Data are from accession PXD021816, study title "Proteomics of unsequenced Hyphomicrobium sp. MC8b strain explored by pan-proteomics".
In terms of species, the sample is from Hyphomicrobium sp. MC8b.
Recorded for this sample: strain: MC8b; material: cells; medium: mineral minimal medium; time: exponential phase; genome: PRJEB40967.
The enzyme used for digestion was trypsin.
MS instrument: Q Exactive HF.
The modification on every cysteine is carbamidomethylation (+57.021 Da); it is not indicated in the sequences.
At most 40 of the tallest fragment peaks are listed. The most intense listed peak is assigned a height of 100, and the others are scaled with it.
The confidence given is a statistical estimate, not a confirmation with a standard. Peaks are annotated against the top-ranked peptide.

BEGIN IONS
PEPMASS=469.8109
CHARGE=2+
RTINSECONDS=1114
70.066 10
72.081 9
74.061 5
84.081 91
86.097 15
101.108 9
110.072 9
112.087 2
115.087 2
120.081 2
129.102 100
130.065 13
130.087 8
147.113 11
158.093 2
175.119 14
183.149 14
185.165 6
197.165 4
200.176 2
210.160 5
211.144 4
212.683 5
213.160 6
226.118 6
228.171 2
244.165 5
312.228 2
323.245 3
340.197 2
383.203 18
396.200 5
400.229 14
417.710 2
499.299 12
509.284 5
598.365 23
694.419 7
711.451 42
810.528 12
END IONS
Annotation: 175.119 [y1]; 400.229 [y3]; 499.299 [y4]; 598.365 [y5]; 711.451 [y6]; 810.528 [y7]; 228.171 [b2]; 158.093 [y1-NH3]; 383.203 [y3-NH3]; 694.419 [y6-NH3]; 210.160 [b2-H2O]; 211.144 [b2-NH3]; 323.245 [b3-H2O]; 101.108 [a1]; 200.176 [a2]; 185.165 [internal VI-CO]; 213.160 [internal VI]; 226.118 [internal PQ]; 312.228 [internal VIV]; 70.066 [imm(P)]; 72.081 [imm(V)]; 84.081 [imm(K-NH3)]; 86.097 [imm(L/I)]; 112.087 [imm(R-NH3)]
Best candidate: KVIVVPQR (0.99)
Mods: none
Theoretical neutral mass: 937.6073 Da
Mass error: -0.0 ppm
Explained intensity: 62%
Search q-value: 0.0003
Residues whose order the peaks leave open: P6-Q7